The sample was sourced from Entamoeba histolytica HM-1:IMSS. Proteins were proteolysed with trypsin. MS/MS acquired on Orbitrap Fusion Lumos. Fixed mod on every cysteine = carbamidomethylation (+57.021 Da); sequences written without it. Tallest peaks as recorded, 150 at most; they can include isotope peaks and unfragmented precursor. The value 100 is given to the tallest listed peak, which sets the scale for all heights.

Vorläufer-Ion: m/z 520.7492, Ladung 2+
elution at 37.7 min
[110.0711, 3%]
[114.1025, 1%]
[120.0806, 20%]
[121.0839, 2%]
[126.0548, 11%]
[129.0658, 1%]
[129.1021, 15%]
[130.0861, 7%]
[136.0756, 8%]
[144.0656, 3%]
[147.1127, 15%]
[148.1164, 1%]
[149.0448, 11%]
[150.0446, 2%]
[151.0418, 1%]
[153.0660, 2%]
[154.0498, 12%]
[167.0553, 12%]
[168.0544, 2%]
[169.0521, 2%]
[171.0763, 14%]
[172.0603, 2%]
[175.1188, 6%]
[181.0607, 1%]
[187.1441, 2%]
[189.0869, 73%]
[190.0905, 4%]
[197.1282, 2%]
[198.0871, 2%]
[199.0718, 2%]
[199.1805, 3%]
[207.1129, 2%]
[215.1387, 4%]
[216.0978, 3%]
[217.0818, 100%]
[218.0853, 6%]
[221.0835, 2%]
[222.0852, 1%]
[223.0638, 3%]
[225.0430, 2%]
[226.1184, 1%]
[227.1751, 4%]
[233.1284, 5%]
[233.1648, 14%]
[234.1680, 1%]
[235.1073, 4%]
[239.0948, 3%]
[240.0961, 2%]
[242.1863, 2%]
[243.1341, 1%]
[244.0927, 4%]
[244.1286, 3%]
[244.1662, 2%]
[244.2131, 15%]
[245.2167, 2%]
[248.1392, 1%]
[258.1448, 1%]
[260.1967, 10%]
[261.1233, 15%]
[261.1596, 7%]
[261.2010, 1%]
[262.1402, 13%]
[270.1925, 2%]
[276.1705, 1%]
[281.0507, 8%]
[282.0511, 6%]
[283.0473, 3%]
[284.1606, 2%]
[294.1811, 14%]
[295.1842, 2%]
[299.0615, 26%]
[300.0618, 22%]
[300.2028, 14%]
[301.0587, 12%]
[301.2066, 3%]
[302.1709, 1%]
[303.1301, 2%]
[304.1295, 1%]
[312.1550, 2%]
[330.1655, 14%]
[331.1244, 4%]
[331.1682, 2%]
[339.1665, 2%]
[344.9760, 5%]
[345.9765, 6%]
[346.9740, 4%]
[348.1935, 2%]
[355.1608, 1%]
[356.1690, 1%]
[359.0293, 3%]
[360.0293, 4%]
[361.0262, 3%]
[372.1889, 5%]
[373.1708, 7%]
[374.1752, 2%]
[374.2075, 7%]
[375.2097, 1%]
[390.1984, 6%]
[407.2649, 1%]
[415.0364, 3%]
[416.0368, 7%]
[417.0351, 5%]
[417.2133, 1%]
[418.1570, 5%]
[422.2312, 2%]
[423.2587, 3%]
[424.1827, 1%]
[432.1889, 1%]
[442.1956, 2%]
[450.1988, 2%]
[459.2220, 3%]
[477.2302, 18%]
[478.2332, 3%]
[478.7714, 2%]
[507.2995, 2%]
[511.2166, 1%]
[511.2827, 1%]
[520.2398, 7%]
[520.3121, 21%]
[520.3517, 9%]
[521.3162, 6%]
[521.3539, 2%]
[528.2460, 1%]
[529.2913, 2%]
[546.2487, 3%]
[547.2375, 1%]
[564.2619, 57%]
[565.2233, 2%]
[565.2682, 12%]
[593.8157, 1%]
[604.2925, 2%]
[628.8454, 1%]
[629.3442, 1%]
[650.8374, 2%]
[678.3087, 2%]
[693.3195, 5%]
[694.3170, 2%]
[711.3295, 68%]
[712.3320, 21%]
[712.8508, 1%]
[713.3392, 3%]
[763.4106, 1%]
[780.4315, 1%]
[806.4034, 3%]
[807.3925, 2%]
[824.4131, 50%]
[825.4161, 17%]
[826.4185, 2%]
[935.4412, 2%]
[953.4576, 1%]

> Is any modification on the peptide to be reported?
No modification to report.

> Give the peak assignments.
147.11 [y(1) +K]; 262.14 [y(2) +D]; 390.20 [y(3) +Q]; 711.33 [y(6) +FSS]; 356.17 [y(6)^2]; 824.41 [y(7) +L]; 953.46 [y(8) +E]; 217.08 [b(2) +SE]; 330.17 [b(3) +L]; 477.23 [b(4) +F]; 564.26 [b(5) +S]; 129.10 [y(1)-18]; 130.09 [y(1)-17]; 244.13 [y(2)-18]; 372.19 [y(3)-18]; 373.17 [y(3)-17]; 547.24 [y(5)-17]; 693.32 [y(6)-18]; 806.40 [y(7)-18]; 807.39 [y(7)-17]; 935.44 [y(8)-18]; 199.07 [b(2)-18]; 312.16 [b(3)-18]; 459.22 [b(4)-18]; 189.09 [a(2)]; 302.17 [a(3)]; 198.09 [internal SQ-18]; 207.11 [internal FS-28]; 215.14 [internal EL-28]; 216.10 [internal SQ]; 233.16 [internal LF-28]; 235.11 [internal FS]; 243.13 [internal EL]; 244.09 [internal QD]; 261.16 [internal LF]; 303.13 [internal SSQ]; 331.12 [internal SQD]; 348.19 [internal LFS]; 418.16 [internal SSQD]; 450.20 [internal FSSQ]; 120.08 [Imm-F]; 121.08 [Imm-F iso1]; 148.12 [y(1) iso1]; 190.09 [a(2) iso1]; 218.09 [b(2) iso1]; 234.17 [internal LF-28 iso1]; 331.17 [b(3) iso1]; 374.18 [y(3)-17 iso1]; 478.23 [b(4) iso1]; 565.27 [b(5) iso1]; 694.32 [y(6)-18 iso1]; 712.33 [y(6) iso1]; 713.34 [y(6) iso2]; 825.42 [y(7) iso1]; 826.42 [y(7) iso2]

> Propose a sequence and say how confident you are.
{"SELFSSQDK": 0.99}

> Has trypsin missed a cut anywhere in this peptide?
It has none.

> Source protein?
DNA/RNA-binding protein Alba-like domain-containing protein (EHI_006070, C4M2P1), residues 86 to 94.

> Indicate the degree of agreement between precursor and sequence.
Theoretical m/z 520.7484; mass error +1.6 ppm.